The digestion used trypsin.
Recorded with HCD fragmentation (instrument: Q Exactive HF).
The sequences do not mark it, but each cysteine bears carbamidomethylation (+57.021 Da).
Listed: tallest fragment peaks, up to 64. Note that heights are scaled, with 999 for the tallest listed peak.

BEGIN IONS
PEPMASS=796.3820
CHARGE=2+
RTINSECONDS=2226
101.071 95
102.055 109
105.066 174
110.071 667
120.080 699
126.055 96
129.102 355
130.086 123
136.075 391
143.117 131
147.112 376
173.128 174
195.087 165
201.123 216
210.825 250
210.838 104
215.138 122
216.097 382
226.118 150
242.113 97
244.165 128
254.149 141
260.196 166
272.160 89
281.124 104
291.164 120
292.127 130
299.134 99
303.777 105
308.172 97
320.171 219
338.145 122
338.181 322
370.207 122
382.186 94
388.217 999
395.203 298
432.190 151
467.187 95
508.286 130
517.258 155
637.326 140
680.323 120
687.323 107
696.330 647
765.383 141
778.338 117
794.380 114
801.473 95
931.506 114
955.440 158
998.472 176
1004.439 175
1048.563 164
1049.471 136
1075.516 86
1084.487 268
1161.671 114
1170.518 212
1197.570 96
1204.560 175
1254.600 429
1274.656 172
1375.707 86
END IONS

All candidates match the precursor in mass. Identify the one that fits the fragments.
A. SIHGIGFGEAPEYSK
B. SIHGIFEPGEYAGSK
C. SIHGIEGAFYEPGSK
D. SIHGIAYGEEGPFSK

C, which is SIHGIEGAFYEPGSK. Matched b and y ions: 9 for A, 10 for B, 18 for C and 9 for D.

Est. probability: 0.90
Explained peaks:
102.055: Imm-E
110.071: Imm-H
120.080: Imm-F
129.102: y1-H2O
130.086: y1-NH3
136.075: Imm-Y
147.112: y1
173.128: a2
195.087: internal HG
201.123: b2
242.113: internal PGS
291.164: y3
308.172: internal IHG
320.171: b3-H2O
338.181: b3
370.207: y4-H2O
388.217: y4
395.203: b4
508.286: b5
517.258: y5
637.326: b6
680.323: y6
687.323: y13-H2O 2+
696.330: y13 2+
765.383: b8
955.440: y9
1075.516: b10
1084.487: y10
1197.570: y11
1204.560: b11
1254.600: y12